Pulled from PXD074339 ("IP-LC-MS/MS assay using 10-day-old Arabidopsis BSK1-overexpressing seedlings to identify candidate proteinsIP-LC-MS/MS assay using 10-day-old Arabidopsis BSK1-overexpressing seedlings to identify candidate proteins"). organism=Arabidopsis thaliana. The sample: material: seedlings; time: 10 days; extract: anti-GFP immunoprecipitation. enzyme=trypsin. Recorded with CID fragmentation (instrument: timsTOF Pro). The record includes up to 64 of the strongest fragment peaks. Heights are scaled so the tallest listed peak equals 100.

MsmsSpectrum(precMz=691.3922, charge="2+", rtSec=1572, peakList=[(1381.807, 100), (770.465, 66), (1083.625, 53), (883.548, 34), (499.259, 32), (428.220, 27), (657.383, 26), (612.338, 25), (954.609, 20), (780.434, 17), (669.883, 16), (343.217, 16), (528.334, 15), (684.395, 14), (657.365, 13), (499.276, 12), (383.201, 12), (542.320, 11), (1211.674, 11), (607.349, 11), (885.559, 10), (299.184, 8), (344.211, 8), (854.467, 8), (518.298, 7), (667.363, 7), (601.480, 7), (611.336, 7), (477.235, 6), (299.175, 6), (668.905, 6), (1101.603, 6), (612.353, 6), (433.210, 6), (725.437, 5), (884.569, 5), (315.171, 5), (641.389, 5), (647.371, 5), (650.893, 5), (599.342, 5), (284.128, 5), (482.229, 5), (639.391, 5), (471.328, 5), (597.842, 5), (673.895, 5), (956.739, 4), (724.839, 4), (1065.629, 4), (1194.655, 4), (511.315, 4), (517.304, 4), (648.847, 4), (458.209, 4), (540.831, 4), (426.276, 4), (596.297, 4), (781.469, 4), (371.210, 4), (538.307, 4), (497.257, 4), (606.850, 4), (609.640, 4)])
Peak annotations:
| m/z | ion |
|---|---|
| 343.217 | y3 +PAR |
| 528.334 | y5 +GK |
| 657.365 | y6 +E |
| 770.465 | y7 +L |
| 883.548 | y8 +L |
| 1083.625 | y10 +EA |
| 542.320 | y10²⁺ |
| 1211.674 | y11 +Q |
| 299.175 | b2 +(cam)-IQ |
| 428.220 | b3 +E |
| 499.259 | b4 +A |
| 612.338 | b5 +L |
| 725.437 | b6 +L |
| 854.467 | b7 +E |
| 511.315 | y5-NH3 |
| 1065.629 | y10-H2O |
| 1194.655 | y11-NH3 |
| 597.842 | y11-NH3²⁺ |
| 482.229 | b4-NH3 |
| 315.171 | EGK internal |
What it could be:
  (cam)-IQEALLEGKPAR, 80%
Measured neutral mass: 1380.770 Da